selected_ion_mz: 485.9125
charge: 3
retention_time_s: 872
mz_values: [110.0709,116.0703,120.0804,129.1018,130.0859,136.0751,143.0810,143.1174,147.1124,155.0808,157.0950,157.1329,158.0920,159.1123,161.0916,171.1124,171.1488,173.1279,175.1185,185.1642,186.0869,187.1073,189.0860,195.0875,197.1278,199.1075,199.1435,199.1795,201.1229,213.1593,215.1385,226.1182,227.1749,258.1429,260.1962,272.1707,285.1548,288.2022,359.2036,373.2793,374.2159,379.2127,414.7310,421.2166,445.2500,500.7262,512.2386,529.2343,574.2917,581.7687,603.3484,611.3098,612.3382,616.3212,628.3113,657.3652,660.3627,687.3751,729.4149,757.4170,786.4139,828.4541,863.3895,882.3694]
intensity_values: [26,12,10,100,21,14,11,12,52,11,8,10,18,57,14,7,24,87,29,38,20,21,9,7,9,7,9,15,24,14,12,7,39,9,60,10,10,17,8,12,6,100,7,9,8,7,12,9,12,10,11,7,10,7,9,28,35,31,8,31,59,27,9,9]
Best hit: TVVVGHC[Carbamidomethyl]AEEVQK
Conf.: 90%
Error: -2.1 ppm
Matched intensity: 26%
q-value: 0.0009
Precursor neutral mass: 1454.716 Da
Residues the ladder does not order: T1-V2, C7-Q12
What each peak is:
- 147.1124: y(1)
- 863.3895: y(7)
- 500.7262: y(8)^2+
- 529.2343: y(9)^2+
- 628.3113: y(11)^2+
- 201.1229: b(2)
- 129.1018: y(1)-18
- 130.0859: y(1)-17
- 258.1429: y(2)-17
- 173.1279: a(2)
- 110.0709: immonium H

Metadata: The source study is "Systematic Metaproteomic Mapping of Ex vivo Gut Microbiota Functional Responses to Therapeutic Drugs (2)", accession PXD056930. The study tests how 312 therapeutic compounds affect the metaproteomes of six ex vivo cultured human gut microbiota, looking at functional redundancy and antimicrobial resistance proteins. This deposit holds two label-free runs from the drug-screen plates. Experimental condition: organism: human gut metagenome; material: feces (ex vivo cultured gut microbiota). Enzyme used for proteolysis: trypsin. Instrument: Orbitrap Exploris 480 (fragmentation by HCD).